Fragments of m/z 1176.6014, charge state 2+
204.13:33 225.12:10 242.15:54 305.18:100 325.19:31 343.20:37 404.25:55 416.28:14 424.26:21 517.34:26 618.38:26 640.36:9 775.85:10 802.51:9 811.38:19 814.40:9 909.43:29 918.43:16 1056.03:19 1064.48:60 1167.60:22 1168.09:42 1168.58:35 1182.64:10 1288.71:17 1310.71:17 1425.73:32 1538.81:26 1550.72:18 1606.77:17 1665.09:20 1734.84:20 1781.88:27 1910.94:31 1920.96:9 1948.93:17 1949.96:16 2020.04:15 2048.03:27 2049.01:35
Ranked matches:
1. IQTVENELDQTQEALTLVTGK + a sodium ion in place of a proton (+21.982 Da) (site open), 90%
Fragment annotation: {"204.13": "y2", "305.18": "y3", "404.25": "y4", "517.34": "y5", "618.38": "y6", "802.51": "y8", "1288.71": "y12", "1425.73": "y13", "1538.81": "y14", "1781.88": "y16", "1910.94": "y17", "1056.03": "y19++", "242.15": "b2", "343.20": "b3", "814.40": "b7", "1064.48": "b9", "1550.72": "b13", "1734.84": "b15", "1948.93": "b17", "2048.03": "b18", "225.12": "b2-NH3", "325.19": "b3-H2O", "424.26": "b4-H2O", "1920.96": "a17", "1167.60": "prec-H2O++", "1168.09": "prec-NH3++"}

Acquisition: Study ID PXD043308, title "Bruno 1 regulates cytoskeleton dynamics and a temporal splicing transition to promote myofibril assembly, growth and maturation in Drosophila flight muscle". The sample was taken from Drosophila melanogaster. Sample details: material: flight muscle. Protease for the digest: trypsin. Acquisition: HCD on Q Exactive HF.